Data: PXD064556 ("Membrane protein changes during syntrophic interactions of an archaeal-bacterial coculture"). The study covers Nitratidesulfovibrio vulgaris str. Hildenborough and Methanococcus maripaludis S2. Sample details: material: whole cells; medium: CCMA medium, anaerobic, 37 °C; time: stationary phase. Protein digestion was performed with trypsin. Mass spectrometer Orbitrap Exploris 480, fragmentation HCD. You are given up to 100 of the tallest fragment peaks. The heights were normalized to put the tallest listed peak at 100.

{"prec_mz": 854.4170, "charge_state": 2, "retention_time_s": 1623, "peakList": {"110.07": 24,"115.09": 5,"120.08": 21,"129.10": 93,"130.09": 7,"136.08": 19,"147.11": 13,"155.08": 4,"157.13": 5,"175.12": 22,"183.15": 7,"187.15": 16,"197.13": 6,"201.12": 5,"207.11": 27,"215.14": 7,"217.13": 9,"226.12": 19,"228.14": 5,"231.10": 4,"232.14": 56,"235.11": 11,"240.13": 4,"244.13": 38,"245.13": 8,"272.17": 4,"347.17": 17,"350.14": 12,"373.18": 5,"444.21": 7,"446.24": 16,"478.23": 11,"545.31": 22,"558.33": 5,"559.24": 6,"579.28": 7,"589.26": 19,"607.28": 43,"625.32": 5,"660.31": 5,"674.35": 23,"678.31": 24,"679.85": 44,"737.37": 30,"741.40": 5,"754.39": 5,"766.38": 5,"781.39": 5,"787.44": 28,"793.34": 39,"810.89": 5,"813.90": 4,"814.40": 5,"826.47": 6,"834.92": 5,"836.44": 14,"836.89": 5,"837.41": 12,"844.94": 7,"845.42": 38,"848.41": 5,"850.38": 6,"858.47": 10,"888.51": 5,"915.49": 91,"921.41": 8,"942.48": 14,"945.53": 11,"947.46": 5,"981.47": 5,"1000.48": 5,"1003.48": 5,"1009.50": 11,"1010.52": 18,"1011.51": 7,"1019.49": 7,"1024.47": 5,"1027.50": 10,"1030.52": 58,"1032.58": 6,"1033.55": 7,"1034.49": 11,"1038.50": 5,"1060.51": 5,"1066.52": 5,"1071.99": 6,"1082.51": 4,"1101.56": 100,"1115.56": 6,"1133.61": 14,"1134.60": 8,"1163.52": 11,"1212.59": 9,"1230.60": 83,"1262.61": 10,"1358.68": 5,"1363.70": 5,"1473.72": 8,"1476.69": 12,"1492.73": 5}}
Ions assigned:
| m/z | ion |
|---|---|
| 120.08 | F immonium |
| 175.12 | y1 |
| 207.11 | a2 |
| 232.14 | y2 |
| 235.11 | b2 |
| 244.13 | int(DK) |
| 347.17 | y3 |
| 350.14 | b3 |
| 373.18 | int(DKE) |
| 444.21 | int(DKEA) |
| 446.24 | y4 |
| 478.23 | b4 |
| 545.31 | y5 |
| 579.28 | a5 |
| 589.26 | b5-H2O |
| 607.28 | b5 |
| 660.31 | b6-H2O |
| 674.35 | y6 |
| 678.31 | b6 |
| 679.85 | y13++ |
| 737.37 | y14++ |
| 787.44 | y7 |
| 793.34 | b7 |
| 810.89 | y15++ |
| 845.42 | prec-H2O++ |
| 858.47 | y8 |
| 915.49 | y9 |
| 1030.52 | y10 |
| 1101.56 | y11 |
| 1163.52 | b11 |
| 1212.59 | y12-H2O |
| 1230.60 | y12 |
| 1473.72 | y14 |
| 1476.69 | b14 |
Possible identities:
* SFDKEADGALEVVN[Deamidated]GR - 0.99
Calculated mass: 1706.8111 Da
Explained intensity: 62%
Cleavages seen: 15 of 15
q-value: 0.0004
Protein: Amino acid ABC transporter, periplasmic amino acid-binding protein (DVU_0966, Q72DG3)
Residues: 176-191
Measured neutral mass: 1706.819 Da
Residues whose order the peaks leave open: none